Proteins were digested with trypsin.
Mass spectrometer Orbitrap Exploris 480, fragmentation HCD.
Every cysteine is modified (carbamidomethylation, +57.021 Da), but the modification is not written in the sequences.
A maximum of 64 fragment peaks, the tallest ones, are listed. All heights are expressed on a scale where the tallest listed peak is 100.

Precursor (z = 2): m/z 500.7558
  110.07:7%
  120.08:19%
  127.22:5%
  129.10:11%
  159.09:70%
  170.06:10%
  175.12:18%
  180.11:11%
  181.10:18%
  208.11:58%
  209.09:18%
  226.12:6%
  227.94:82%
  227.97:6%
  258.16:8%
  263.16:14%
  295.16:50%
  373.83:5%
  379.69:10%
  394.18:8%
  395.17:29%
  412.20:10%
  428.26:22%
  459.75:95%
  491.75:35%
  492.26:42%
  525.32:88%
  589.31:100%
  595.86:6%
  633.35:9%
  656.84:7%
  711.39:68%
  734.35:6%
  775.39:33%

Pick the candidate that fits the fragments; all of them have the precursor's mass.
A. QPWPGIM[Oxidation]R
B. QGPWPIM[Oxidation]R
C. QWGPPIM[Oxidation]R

A = QPWPGIM[Oxidation]R. Totals of matched b and y ions: 7 for A, 1 for B and 1 for C.

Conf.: very strong
Ion assignments:
| m/z | ion |
|---|---|
| 159.09 | W immonium |
| 175.12 | y1 |
| 208.11 | b2-18 |
| 209.09 | b2-17 |
| 226.12 | b2 |
| 258.16 | y2-64 |
| 263.16 | y5-64(2+) |
| 295.16 | y5(2+) |
| 379.69 | y6-17(2+) |
| 394.18 | b3-18 |
| 395.17 | b3-17 |
| 412.20 | b3 |
| 428.26 | y4-64 |
| 491.75 | precursor-18(2+) |
| 492.26 | y4 |
| 525.32 | y5-64 |
| 589.31 | y5 |
| 711.39 | y6-64 |
| 775.39 | y6 |